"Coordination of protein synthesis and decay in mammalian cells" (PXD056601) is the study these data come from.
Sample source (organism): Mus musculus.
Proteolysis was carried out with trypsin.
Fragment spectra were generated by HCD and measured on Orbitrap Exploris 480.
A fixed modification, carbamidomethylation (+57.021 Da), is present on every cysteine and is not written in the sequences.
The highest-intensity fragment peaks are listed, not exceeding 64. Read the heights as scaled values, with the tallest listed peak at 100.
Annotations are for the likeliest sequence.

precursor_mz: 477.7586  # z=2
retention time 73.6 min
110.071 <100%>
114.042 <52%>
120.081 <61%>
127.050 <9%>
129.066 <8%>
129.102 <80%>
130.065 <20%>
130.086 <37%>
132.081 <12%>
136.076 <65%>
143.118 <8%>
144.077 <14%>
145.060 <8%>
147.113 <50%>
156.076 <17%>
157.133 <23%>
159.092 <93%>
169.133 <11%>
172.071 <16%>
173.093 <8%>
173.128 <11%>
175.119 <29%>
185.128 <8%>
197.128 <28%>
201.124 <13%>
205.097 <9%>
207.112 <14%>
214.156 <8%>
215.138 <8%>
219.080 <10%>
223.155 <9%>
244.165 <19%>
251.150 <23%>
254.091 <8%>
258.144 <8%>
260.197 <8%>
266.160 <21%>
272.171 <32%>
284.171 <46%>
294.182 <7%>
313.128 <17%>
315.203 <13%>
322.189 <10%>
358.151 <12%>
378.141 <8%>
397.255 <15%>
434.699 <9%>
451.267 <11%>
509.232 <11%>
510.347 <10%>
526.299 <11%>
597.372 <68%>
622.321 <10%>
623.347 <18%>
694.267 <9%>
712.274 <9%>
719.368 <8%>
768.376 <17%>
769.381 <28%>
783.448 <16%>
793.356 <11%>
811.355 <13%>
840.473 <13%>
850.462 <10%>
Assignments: y1 +K 147.113, y2 +H 284.171, y3 +L 397.255, y5 +SL 597.372, y6 +W 783.448, y7 +G 840.473, b2 +NG 172.071, b3 +W 358.151, y1-H2O 129.102, y1-NH3 130.086, y2-H2O 266.160, a2 144.077, int. SLLH 451.267, immonium H 110.071, immonium W 159.092
Possible peptides:
1) NGWSLLHK - 99%
Theoretical neutral mass: 953.5083 Da; Share of listed intensity explained: 43%; Taxon: Mus musculus